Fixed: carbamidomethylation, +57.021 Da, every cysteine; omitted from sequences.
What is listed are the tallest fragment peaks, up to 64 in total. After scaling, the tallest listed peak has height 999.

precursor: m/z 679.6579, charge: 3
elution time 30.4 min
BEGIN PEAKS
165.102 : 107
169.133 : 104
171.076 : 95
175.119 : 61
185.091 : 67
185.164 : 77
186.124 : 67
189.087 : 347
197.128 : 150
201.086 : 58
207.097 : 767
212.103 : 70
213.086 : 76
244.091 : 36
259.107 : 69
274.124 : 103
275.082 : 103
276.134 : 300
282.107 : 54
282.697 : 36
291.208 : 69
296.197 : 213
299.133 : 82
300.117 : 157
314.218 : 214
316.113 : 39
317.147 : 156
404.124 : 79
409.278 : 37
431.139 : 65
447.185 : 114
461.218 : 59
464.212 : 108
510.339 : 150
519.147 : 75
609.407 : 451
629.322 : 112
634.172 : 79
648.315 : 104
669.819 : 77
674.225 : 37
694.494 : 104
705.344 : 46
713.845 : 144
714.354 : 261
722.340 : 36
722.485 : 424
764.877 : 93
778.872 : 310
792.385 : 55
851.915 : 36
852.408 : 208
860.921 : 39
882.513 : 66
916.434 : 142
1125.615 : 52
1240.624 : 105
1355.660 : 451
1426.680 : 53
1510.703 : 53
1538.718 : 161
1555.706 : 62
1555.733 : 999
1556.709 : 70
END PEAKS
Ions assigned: 207.10 is y2; 186.12 is b2; 314.22 is b3; 510.34 is b5; 609.41 is b6; 722.49 is b7; 882.51 is b8; 1125.62 is b10; 1240.62 is b11; 1355.66 is b12; 1426.68 is b13; 713.85 is b13++; 1555.73 is b14; 851.92 is b15++; 189.09 is y2-H2O; 317.15 is y3-H2O; 464.21 is y4-H2O; 296.20 is b6-H2O++; 669.82 is b12-NH3++; 705.34 is b13-NH3++; 1538.72 is b14-NH3; 694.49 is a7; 169.13 is internal-PV-CO; 197.13 is internal-PV; 201.09 is internal-AE; 244.09 is internal-NE; 274.12 is internal-IC; 275.08 is internal-CN; 276.13 is internal-FQ; 316.11 is internal-DAE; 404.12 is internal-CNE; 409.28 is internal-PVVI; 431.14 is internal-EDDA; 519.15 is internal-CNED
Top hit: KGKPVVICNEDDAEFQTS [near certain, 99%]
PTMs: only the fixed ones
Formula: C86H137N23O32S
Calculated monoisotopic mass: 2035.9521 Da
Intensity explained: 69%
Cleavages seen: 13 of 17
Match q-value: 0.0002
Precursor neutral mass: 2035.952 Da
Termini: one end was not made by the enzyme
Residues the ladder does not order: K1-G2, P4-V5, N9-E10, T17-S18

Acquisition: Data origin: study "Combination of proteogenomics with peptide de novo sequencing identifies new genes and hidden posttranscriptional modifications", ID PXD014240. organism=Sordaria macrospora. Sample details: strain: R19027 (wild type); genotype: wild type; genome: PRJNA391581; material: mycelium; time: 7 days; medium: BMM liquid medium; method: trypsin digestion, pH 8. Digestion enzyme: trypsin.